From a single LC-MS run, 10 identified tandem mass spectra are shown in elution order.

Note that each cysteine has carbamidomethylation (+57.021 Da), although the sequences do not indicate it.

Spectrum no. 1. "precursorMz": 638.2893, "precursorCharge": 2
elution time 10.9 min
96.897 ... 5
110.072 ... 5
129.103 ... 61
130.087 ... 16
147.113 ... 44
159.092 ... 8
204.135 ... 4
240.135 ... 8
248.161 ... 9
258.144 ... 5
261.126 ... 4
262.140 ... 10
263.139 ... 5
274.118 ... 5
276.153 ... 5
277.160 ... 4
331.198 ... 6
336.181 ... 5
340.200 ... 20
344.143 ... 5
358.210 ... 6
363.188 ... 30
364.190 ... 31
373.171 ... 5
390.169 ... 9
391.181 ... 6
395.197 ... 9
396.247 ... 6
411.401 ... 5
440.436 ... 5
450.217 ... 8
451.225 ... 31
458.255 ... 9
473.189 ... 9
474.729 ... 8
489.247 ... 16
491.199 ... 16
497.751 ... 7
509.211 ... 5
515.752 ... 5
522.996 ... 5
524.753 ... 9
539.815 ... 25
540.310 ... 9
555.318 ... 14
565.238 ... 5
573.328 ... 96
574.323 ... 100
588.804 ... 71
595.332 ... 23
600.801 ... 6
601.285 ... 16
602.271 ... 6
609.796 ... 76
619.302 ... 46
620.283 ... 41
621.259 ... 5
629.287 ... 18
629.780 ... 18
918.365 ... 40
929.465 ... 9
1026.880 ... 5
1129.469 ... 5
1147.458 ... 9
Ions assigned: y1 (147.113); y2 (262.140); y3 (391.181); y8 (918.365); b4 (358.210); b11 (1129.469); b11(2+) (565.238); y1-18 (129.103); y1-17 (130.087); y3-18 (373.171); b3-17 (240.135); b4-18 (340.200); precursor-18(2+) (629.287); precursor-17(2+) (629.780)
Leading candidate: KGATPAEDDEDK - high, 90%
Molecular formula: C51H82N14O24
Bond coverage: 4 of 11
Precursor neutral mass: 1274.564 Da
Order taken from the database: K1-T4, P5-D9

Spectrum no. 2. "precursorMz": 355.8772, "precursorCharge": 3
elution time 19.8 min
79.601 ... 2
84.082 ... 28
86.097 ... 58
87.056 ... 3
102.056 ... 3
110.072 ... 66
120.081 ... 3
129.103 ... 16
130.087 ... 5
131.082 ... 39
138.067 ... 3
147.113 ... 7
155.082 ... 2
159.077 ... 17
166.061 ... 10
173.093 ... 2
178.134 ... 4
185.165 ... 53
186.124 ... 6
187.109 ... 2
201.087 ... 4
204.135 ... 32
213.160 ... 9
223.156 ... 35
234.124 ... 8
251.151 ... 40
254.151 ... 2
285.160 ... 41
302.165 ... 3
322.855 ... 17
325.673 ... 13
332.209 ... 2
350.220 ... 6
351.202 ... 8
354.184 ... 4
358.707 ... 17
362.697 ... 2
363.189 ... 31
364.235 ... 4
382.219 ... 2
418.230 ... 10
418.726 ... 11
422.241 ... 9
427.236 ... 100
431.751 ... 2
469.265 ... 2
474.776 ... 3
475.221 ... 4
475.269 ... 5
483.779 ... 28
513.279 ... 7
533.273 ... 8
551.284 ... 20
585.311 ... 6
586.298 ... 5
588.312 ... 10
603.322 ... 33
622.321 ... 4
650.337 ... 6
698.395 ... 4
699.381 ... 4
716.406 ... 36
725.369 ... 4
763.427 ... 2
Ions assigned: y1 (147.113); y2 (204.135); y4 (475.269); y5 (603.322); y5(2+) (302.165); y6 (716.406); y6(2+) (358.707); y7(2+) (427.236); y7(3+) (285.160); y8(2+) (483.779); y8(3+) (322.855); b2 (213.160); b3 (350.220); b7(2+) (431.751); y1-18 (129.103); y1-17 (130.087); y2-18 (186.124); y2-17 (187.109); y5-18 (585.311); y5-17 (586.298); y6-18 (698.395); y6-17 (699.381); y7-18(2+) (418.230); y7-17(2+) (418.726); y8-18(2+) (474.776); b3-18 (332.209); a2 (185.165); int(LH-28) (223.156); int(LH) (251.151); int(LHI) (364.235); int(IQRD) (513.279); Imm-K-17 (84.082); Imm-L/I (86.097); Imm-H (110.072)
Leading candidate: VLHIQRDGK - very high, 99%
Molecular formula: C46H80N16O13
Bond coverage: 7 of 8
Precursor neutral mass: 1064.610 Da
Order taken from the database: R6-D7

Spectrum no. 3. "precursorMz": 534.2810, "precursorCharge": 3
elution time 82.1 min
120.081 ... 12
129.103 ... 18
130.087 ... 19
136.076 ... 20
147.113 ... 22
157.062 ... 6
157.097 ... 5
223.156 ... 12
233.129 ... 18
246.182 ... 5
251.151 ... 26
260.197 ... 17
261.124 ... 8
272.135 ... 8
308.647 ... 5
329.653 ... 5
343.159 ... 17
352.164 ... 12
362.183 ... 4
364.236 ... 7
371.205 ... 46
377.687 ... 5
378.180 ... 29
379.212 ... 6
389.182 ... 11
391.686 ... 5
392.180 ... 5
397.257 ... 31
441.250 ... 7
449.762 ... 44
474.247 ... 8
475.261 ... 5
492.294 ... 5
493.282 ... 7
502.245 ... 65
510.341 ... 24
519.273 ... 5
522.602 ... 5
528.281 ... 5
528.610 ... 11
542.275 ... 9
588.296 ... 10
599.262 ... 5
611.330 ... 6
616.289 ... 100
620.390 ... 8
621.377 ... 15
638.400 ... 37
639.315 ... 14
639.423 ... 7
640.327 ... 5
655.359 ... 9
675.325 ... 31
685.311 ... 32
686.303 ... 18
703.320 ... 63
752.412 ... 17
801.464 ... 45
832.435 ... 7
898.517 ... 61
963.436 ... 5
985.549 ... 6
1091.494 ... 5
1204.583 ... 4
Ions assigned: y1 (147.113); y2 (260.197); y3 (397.257); y4 (510.341); y5 (638.400); y6 (801.464); y7 (898.517); y7(2+) (449.762); y8 (985.549); y8(2+) (493.282); b2 (272.135); b3 (371.205); b4 (502.245); b5 (616.289); b5(2+) (308.647); b6 (703.320); b6(2+) (352.164); b8 (963.436); b9 (1091.494); b10 (1204.583); y1-18 (129.103); y1-17 (130.087); y5-17 (621.377); y7-17(2+) (441.250); b5-17 (599.262); b6-18 (685.311); b6-18(2+) (343.159); b7-18(2+) (391.686); b7-17(2+) (392.180); a4 (474.247); a5 (588.296); a6 (675.325); precursor-18(3+) (528.281); precursor-17(3+) (528.610); int(IH-28) (223.156); int(PY-28) (233.129); int(IH) (251.151); int(PY) (261.124); int(IHI) (364.236); int(QIH) (379.212); int(PYQ) (389.182); int(QIHI) (492.294); int(YQIH) (542.275); int(PYQIHI) (752.412); Imm-Y (136.076)
Leading candidate: RDVMNSPYQIHIK - very high, 99%
Molecular formula: C70H113N21O20S
Bond coverage: 11 of 12
Precursor neutral mass: 1599.821 Da
Order taken from the database: R1-D2

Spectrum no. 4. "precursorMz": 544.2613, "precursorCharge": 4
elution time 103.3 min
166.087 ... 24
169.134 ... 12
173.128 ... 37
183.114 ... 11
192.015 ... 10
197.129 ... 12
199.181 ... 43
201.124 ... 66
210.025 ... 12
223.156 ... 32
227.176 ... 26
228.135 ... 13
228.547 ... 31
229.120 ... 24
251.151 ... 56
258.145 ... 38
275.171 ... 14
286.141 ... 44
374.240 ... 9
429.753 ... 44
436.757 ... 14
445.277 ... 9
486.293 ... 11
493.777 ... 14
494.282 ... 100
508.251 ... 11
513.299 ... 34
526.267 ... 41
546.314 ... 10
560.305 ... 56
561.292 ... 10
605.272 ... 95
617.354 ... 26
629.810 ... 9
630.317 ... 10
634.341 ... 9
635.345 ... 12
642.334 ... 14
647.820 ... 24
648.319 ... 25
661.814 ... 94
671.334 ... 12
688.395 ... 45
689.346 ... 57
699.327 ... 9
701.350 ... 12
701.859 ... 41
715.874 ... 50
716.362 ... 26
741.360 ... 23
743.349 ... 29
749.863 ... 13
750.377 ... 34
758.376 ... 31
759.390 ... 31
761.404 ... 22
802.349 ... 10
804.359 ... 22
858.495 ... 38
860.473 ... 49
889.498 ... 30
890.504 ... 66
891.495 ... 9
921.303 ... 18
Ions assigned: y2 (275.171); y3 (374.240); y4 (445.277); y5 (560.305); y6 (689.346); b2 (251.151); b9(2+) (605.272); b10(2+) (661.814); b11(2+) (743.349); y2-17 (258.145); y6-18 (671.334); a2 (223.156); int(DAV) (286.141)
Leading candidate: HLYFM(+15.99)TRDELYEDAVQK - very high, 99%
Molecular formula: C97H144N24O31S
Bond coverage: 8 of 16
Precursor neutral mass: 2173.016 Da
Order taken from the database: H1-L2, Y3-E9, Q16-K17

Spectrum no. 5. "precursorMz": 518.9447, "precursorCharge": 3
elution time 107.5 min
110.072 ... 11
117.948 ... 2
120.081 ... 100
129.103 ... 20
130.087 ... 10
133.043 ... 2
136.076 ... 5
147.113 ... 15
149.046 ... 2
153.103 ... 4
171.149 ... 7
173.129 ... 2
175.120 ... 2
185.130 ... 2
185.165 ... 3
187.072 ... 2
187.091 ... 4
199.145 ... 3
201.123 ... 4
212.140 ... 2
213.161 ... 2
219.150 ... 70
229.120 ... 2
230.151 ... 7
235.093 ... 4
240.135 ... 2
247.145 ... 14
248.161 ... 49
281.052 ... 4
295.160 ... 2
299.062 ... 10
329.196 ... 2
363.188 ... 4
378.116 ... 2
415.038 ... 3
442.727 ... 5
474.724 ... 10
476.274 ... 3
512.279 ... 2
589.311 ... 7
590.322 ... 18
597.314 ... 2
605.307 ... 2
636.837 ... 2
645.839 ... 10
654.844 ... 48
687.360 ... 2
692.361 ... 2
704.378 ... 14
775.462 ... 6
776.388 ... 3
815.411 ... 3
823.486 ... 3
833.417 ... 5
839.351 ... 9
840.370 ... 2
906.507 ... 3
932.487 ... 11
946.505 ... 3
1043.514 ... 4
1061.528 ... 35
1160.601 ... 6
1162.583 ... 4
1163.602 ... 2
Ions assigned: y1 (147.113); y2 (248.161); y3 (363.188); y4 (476.274); y6 (704.378); y8(2+) (512.279); y10(2+) (590.322); y11(2+) (654.844); b2 (247.145); y1-18 (129.103); y1-17 (130.087); y2-18 (230.151); y6-17 (687.360); y11-18(2+) (645.839); a2 (219.150); int(EG) (187.072); int(VE-28) (201.123); int(VE) (229.120); Imm-F (120.081); Imm-Y (136.076)
Leading candidate: FVEGVYRVELDTK - very high, 99%
Molecular formula: C71H111N17O22
Bond coverage: 8 of 12
Precursor neutral mass: 1553.812 Da
Order taken from the database: F1-V2, G4-V5, Y6-R7, V8-E9

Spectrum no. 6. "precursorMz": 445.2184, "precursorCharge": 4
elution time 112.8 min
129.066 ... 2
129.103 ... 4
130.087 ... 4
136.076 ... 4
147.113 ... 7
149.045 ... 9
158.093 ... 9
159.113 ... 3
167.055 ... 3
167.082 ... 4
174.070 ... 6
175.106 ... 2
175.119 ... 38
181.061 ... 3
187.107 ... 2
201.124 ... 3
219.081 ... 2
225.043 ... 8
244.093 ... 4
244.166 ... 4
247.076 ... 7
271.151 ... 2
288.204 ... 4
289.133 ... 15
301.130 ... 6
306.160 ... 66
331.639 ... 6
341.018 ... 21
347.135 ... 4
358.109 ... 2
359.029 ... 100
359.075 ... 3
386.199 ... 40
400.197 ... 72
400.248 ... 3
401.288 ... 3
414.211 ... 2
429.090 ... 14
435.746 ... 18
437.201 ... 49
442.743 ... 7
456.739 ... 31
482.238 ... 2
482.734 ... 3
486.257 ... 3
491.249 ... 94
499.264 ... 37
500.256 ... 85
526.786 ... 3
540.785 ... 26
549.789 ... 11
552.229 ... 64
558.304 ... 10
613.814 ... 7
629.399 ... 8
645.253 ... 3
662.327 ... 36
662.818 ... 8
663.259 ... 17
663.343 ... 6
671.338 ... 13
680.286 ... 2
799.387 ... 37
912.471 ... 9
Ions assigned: y1 (175.119); y2 (306.160); y3 (437.201); b2 (271.151); b4 (499.264); b5 (662.327); b6 (799.387); b6(2+) (400.197); b7 (912.471); b7(2+) (456.739); b8(2+) (500.256); b9(2+) (549.789); b10(2+) (613.814); y1-17 (158.093); y2-17 (289.133); y5-17(2+) (331.639); b4-17 (482.238); b9-18(2+) (540.785); int(SV-28) (159.113); int(SV) (187.107); int(IS) (201.124); int(YH) (301.130); int(YHI) (414.211); Imm-Y (136.076)
Leading candidate: NRLDYHISVQNMMR with an M+1 precursor - high, 90%
Molecular formula: C74H121N25O22S2
Bond coverage: 11 of 13
Precursor neutral mass: 1776.844 Da (M+1 peak)
Order taken from the database: N1-R2, L3-D4

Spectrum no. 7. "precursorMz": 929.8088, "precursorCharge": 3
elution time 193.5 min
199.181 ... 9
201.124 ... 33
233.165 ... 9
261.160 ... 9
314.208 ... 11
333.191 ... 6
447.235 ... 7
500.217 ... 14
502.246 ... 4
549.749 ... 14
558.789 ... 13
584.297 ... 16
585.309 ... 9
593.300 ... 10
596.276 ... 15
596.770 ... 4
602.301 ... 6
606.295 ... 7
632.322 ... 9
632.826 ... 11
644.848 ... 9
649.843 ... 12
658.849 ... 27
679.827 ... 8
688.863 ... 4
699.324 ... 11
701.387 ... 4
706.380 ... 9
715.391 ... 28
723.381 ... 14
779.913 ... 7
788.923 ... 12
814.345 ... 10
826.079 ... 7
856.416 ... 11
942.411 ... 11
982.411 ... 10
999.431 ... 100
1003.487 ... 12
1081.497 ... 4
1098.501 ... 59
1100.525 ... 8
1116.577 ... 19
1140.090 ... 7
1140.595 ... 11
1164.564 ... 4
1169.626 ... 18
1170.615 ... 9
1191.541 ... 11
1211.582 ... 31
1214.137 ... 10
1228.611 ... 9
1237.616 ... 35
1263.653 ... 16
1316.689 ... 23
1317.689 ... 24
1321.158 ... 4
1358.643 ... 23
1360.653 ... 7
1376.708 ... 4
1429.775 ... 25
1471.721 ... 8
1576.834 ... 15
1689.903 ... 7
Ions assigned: y2 (333.191); y3 (447.235); y4 (584.297); y5 (699.324); y6 (814.345); y7 (942.411); y8 (999.431); y8(2+) (500.217); y9 (1098.501); y9(2+) (549.749); y10 (1211.582); y10(2+) (606.295); y11 (1358.643); y11(2+) (679.827); y12 (1471.721); y21(2+) (1237.616); b2 (201.124); b3 (314.208); b11 (1169.626); b11(2+) (585.309); b12 (1316.689); b12(2+) (658.849); b13 (1429.775); b13(2+) (715.391); b14 (1576.834); b14(2+) (788.923); b15 (1689.903); b23(2+) (1321.158); y8-17 (982.411); y21-18(2+) (1228.611); b12-18(2+) (649.843); b13-18(2+) (706.380); b14-18(2+) (779.913); int(FL-28) (233.165); int(FL) (261.160); b12 isotope (1317.689)
Leading candidate: SLIPVERSDTAFLFLVGQDDHNWK - very high, 99%
Molecular formula: C127H191N33O38
Bond coverage: 15 of 23
Precursor neutral mass: 2786.405 Da
Order taken from the database: S1-L2, P4-A11

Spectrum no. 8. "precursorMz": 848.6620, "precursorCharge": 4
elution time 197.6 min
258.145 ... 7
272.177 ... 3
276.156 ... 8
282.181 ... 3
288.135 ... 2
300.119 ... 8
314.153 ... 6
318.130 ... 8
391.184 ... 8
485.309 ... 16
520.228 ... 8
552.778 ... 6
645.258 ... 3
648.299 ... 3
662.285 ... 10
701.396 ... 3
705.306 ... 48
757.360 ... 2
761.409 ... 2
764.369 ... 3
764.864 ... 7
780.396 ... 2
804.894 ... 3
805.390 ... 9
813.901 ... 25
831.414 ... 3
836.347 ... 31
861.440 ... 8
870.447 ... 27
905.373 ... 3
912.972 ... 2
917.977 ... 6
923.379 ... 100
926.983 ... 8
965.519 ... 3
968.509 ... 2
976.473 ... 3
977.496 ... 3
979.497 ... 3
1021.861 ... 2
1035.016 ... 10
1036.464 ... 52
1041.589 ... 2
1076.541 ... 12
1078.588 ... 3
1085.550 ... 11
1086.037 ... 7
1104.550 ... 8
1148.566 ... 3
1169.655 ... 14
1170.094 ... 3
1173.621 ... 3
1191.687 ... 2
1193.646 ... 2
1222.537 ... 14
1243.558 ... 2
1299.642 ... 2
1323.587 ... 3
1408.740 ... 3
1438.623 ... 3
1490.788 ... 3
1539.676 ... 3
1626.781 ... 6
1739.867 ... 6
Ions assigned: y2 (276.156); y3 (391.184); y4 (520.228); y6 (705.306); y7 (836.347); y8 (923.379); y9 (1036.464); y10 (1222.537); y11 (1323.587); y12 (1438.623); y13 (1539.676); b6 (662.285); b12 (1299.642); b15(2+) (764.369); b16 (1626.781); b16(2+) (813.901); b17 (1739.867); b17(2+) (870.447); b18(2+) (926.983); b19(2+) (977.496); b20(2+) (1035.016); b21(2+) (1085.550); y2-18 (258.145); y8-18 (905.373); b3-18 (314.153); b6-17 (645.258); b16-18(2+) (804.894); b16-17(2+) (805.390); b17-18(2+) (861.440); b18-18(2+) (917.977); b19-18(2+) (968.509); b21-18(2+) (1076.541); int(TW) (288.135); int(TDT-18) (300.119); int(TDT) (318.130)
Leading candidate: LSMTNDPLEAARGGNVLITDTWISMGQEDEK - very high, 99%
Molecular formula: C143H231N39O52S2
Bond coverage: 16 of 30
Precursor neutral mass: 3390.619 Da
Order taken from the database: L1-D6, P7-R12, G13-N15, G26-Q27, E30-K31

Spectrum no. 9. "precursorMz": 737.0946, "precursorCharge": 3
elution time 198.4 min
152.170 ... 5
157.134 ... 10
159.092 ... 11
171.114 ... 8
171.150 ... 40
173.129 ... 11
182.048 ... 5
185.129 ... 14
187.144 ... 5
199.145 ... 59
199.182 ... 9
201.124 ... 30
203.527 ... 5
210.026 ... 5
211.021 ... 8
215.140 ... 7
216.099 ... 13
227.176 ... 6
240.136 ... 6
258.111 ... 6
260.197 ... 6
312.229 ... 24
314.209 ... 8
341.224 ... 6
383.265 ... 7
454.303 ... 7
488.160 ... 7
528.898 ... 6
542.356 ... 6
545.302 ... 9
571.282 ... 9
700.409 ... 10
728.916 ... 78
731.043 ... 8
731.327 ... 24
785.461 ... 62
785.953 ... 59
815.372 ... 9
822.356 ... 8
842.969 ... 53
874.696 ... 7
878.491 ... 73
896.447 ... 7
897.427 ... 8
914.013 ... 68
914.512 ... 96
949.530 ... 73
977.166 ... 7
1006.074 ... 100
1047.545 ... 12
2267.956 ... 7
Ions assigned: y13(2+) (700.409); y14(2+) (728.916); y15(2+) (785.461); y16(2+) (842.969); y17(2+) (878.491); y18(2+) (914.013); y19(2+) (949.530); y20(2+) (1006.074); b2 (199.145); b3 (312.229); b4 (383.265); b5 (454.303); a2 (171.150); int(LA-28) (157.134); int(LG) (171.114); int(LS-28) (173.129); int(LA) (185.129); int(LL-28) (199.182); int(LS) (201.124); int(LL) (227.176); int(AAD) (258.111); int(LLS) (314.209); y18(2+) isotope (914.512)
Leading candidate: VVLAAADLGTEAGVQRLLSAVR - high, 90%
Molecular formula: C96H169N29O30
Bond coverage: 8 of 21
Precursor neutral mass: 2208.262 Da
Order taken from the database: T10-R22

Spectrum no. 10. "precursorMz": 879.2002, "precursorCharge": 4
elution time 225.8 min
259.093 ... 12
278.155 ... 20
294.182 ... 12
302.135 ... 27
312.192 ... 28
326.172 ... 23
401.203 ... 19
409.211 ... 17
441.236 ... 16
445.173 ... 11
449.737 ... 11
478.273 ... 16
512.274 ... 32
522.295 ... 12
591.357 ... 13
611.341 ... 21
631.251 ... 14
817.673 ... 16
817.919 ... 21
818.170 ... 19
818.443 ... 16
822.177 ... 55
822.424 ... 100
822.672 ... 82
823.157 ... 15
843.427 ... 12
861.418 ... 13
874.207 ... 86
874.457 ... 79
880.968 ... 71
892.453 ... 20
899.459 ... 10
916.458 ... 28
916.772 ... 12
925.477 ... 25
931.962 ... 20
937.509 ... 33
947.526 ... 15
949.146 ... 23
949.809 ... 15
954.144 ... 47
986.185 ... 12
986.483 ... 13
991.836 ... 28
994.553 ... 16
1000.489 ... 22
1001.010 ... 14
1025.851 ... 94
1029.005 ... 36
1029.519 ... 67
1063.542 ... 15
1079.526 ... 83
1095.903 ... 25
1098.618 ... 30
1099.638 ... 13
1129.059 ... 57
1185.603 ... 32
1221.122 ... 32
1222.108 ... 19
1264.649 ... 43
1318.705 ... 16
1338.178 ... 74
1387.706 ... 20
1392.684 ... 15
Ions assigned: y2 (278.155); y4 (478.273); y5 (591.357); y8 (947.526); y12 (1392.684); y17(2+) (931.962); y18(2+) (1000.489); y19(2+) (1029.005); y20(2+) (1079.526); y21(2+) (1129.059); y22(2+) (1185.603); y23(2+) (1221.122); y24(2+) (1264.649); y24(3+) (843.427); y25(2+) (1338.178); y25(3+) (892.453); y26(2+) (1387.706); y26(3+) (925.477); y27(3+) (949.146); y29(3+) (1025.851); y30(3+) (1063.542); y31(3+) (1095.903); y31(4+) (822.177); b3 (326.172); b5-18 (522.295); int(PIT-18) (294.182); int(TEA) (302.135); int(PIT) (312.192); int(TEAV) (401.203); int(PITE) (441.236); int(PITEA) (512.274); int(PITEAV) (611.341); y31(4+) isotope (822.424); y31(4+) 2nd isotope (822.672)
Leading candidate: DLPITEAVFSALVTGHARAGDMENAENILTVMK - very high, 99%
Molecular formula: C152H249N41O50S2
Bond coverage: 19 of 32
Precursor neutral mass: 3512.772 Da
Order taken from the database: D1-L2, T5-E6, A17-D21, M22-A25, E26-I28, T30-V31, M32-K33

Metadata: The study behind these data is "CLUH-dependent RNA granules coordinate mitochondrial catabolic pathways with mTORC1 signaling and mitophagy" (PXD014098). The biological material was derived from Mus musculus. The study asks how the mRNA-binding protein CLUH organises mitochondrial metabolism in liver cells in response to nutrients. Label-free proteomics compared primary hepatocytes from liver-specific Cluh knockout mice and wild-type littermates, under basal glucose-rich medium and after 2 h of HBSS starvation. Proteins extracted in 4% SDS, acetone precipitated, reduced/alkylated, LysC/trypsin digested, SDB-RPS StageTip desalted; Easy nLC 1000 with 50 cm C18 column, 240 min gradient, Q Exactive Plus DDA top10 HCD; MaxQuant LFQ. Recorded for this sample: material: primary hepatocytes; genotype: liver-specific Cluh knockout. The protease used was trypsin. Fragmentation was done with HCD.